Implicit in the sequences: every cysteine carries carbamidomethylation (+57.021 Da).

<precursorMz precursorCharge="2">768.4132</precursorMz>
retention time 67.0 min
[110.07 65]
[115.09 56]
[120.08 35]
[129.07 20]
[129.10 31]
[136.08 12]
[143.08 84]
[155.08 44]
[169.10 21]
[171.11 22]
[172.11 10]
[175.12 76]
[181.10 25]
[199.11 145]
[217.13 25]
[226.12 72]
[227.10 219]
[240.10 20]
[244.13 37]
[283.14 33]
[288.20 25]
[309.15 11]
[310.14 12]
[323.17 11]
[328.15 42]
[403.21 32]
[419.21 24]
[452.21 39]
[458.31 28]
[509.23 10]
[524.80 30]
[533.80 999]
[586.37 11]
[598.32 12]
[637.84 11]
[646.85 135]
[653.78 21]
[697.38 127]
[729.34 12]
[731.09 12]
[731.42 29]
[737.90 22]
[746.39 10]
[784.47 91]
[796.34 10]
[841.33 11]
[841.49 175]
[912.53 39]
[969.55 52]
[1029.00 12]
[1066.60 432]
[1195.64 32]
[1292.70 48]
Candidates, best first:
* [+43.0058]-VTPEPGAGPTQGLLR (confidence 99%)
Modified residues: carbamylation on the N-terminus
Backbone bonds with an ion: 12 of 14
Protein's organism: Homo sapiens
Stretches of unproven order: P9-T10, G12-L13
What each peak is:
ion	m/z
a1	115.09
internal GA	129.07
b1	143.08
internal PG	155.08
internal GL	171.11
y1	175.12
internal TP-H2O	181.10
internal TP	199.11
b2-H2O	226.12
internal PE	227.10
b2	244.13
internal PGAG	283.14
y2	288.20
internal TPE-H2O	310.14
b3-H2O	323.17
internal TPE	328.15
b4-H2O	452.21
y4	458.31
internal PEPGAG	509.23
y11-H2O++	524.80
y11++	533.80
y5	586.37
y12++	598.32
y13-H2O++	637.84
y13++	646.85
y14++	697.38
y7	784.47
y8	841.49
y9	912.53
y10	969.55
y11	1066.60
y12	1195.64
y13	1292.70

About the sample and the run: organism=Homo sapiens. Cleaved with trypsin. The spectra were recorded with HCD fragmentation.